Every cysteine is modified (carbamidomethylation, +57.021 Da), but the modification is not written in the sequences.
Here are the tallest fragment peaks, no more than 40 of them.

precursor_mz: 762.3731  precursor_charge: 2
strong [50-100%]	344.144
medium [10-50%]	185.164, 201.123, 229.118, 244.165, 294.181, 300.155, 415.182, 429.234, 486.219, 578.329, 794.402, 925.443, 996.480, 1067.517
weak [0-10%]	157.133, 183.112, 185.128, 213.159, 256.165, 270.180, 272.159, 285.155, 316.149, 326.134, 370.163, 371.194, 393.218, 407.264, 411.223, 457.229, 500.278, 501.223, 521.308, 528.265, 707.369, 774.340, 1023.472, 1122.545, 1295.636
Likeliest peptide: LDDIAAMSEGNLFK
Reliability: confident
Monoisotopic mass: 1522.7337 Da; Precursor mass error: -1.4 ppm; Intensity explained: 82%; Backbone bonds with an ion: 11 of 13; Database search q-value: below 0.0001; Organism: Ruegeria pomeroyi; Measured neutral mass: 1522.732 Da; Residues whose order the peaks leave open: L1-D2, F13-K14
Fragment ions: 294.181 is y2 | 407.264 is y3 | 521.308 is y4 | 578.329 is y5 | 707.369 is y6 | 794.402 is y7 | 925.443 is y8 | 996.480 is y9 | 1067.517 is y10 | 1295.636 is y12 | 229.118 is b2 | 344.144 is b3 | 457.229 is b4 | 528.265 is b5 | 326.134 is b3-H2O | 201.123 is a2 | 316.149 is a3 | 429.234 is a4 | 157.133 is internal-IA-CO | 185.128 is internal-IA | 256.165 is internal-IAA | 285.155 is internal-GNL | 300.155 is internal-DIA | 371.194 is internal-DIAA | 415.182 is internal-DDIA

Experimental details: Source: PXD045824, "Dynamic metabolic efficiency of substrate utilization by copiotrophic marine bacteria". Species listed for the study: Alteromonas macleodii and Ruegeria pomeroyi DSS-3. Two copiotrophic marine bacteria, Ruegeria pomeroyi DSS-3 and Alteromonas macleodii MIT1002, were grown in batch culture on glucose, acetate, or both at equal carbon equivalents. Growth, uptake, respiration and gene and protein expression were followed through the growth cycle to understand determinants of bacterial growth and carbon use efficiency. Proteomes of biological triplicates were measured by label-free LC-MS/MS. Sample details: strain: DSS-3; material: cells; medium: acetate. Protein cleavage by trypsin. The instrument in this experiment was Orbitrap Fusion.